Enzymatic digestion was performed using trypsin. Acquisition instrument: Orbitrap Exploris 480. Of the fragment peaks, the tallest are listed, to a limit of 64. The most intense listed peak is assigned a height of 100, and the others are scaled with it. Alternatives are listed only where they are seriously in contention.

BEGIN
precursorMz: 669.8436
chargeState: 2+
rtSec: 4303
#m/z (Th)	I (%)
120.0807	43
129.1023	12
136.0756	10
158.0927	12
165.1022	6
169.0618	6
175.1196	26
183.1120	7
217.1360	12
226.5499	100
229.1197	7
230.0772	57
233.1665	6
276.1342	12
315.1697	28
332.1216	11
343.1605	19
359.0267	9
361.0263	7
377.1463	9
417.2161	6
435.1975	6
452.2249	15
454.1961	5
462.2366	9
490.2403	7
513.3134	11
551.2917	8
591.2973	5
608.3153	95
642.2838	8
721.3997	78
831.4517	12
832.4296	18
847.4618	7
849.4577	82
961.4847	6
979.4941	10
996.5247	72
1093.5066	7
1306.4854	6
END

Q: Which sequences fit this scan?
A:
1. GGDLFQLGVNYR	0.99

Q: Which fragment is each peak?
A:
175.1196: y1 +R
452.2249: y3 +NY
551.2917: y4 +V
608.3153: y5 +G
721.3997: y6 +L
849.4577: y7 +Q
996.5247: y8 +F
230.0772: b3 +GGD
343.1605: b4 +L
158.0927: y1-NH3
435.1975: y3-NH3
832.4296: y7-NH3
979.4941: y8-NH3
229.1197: internal DL
276.1342: internal FQ
120.0807: imm F
136.0756: imm Y

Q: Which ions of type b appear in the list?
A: b3 and b4.